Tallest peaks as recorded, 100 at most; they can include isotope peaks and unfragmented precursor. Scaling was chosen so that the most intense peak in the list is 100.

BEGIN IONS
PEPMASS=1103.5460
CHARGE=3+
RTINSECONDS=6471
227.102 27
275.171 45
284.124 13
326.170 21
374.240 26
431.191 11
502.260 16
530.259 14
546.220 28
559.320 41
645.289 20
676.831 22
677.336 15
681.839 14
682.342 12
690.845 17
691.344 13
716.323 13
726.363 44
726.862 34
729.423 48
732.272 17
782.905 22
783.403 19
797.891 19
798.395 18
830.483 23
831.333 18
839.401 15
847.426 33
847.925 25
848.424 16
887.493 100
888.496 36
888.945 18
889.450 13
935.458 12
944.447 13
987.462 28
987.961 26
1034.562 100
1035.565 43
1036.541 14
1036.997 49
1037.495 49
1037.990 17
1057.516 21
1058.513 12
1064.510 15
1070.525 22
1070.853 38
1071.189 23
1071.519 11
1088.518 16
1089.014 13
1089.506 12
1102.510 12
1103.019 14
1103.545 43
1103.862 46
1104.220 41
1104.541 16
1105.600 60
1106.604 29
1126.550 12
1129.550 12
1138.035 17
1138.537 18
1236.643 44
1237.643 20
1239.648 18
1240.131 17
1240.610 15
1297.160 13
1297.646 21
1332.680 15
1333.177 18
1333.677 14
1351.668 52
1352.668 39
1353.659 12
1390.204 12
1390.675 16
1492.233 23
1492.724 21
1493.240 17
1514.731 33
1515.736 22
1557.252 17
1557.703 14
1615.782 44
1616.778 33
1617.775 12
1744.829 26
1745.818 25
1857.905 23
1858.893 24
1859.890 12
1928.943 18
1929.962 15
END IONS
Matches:
  VPEGFDAN[Deamidated]LIVSHALETYDMAFGTGLGQVAGK (fairly high, 95%)
Modifications: deamidation on N8; Calculated monoisotopic mass: 3307.6071 Da; Bond coverage: 23 of 31; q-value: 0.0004; Order not shown by the fragments: P2-E3, G4-F5, V11-H13, G25-L26, G27-Q28, A30-K32
Matched peaks: y3 = 275.171, y4 = 374.240, y6 = 559.320, y8 = 729.423, y9 = 830.483, y10 = 887.493, y11 = 1034.562, y12 = 1105.600, y13 = 1236.643, y14 = 1351.668, y15 = 1514.731, y16 = 1615.782, y17 = 1744.829, y18 = 1857.905, y19 = 1928.943, y22++ = 1126.550, y24++ = 1239.648, y25++ = 1297.160, y26++ = 1332.680, y27++ = 1390.204, y29++ = 1492.233, y31+++ = 1070.525, b3 = 326.170, b5 = 530.259, b6 = 645.289, b7 = 716.323, b9 = 944.447, b10 = 1057.516, b13++ = 690.845, b14++ = 726.363, b15++ = 782.905, b16++ = 847.426, b19++ = 1036.997, b21++ = 1138.035, b13-H2O++ = 681.839, b17-H2O++ = 888.945, prec+++ = 1103.545, int(PE) = 227.102, int(PEG) = 284.124, int(PEGF) = 431.191, int(PEGFD) = 546.220, b13-H2O++ M+1 = 682.342, b13++ M+1 = 691.344, b14++ M+1 = 726.862, b15++ M+1 = 783.403, b16++ M+1 = 847.925, b16++ M+2 = 848.424, y10 M+1 = 888.496, b17-H2O++ M+1 = 889.450, y11 M+1 = 1035.565, b19++ M+1 = 1037.495, b19++ M+2 = 1037.990, b10 M+1 = 1058.513, y31+++ M+1 = 1070.853, y31+++ M+2 = 1071.189, y31+++ M+3 = 1071.519, y12 M+1 = 1106.604, b21++ M+1 = 1138.537, y13 M+1 = 1237.643, y26++ M+1 = 1333.177, y26++ M+2 = 1333.677, y14 M+1 = 1352.668, y29++ M+1 = 1492.724, y15 M+1 = 1515.736, y16 M+1 = 1616.778, y16 M+2 = 1617.775, y17 M+1 = 1745.818, y18 M+1 = 1858.893, y18 M+2 = 1859.890, y19 M+1 = 1929.962

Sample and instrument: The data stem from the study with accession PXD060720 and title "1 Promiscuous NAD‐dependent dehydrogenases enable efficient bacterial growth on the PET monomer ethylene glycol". Derived from Paracoccus denitrificans SD1. The digestion used trypsin. Recorded with HCD fragmentation (instrument: Orbitrap Exploris 480).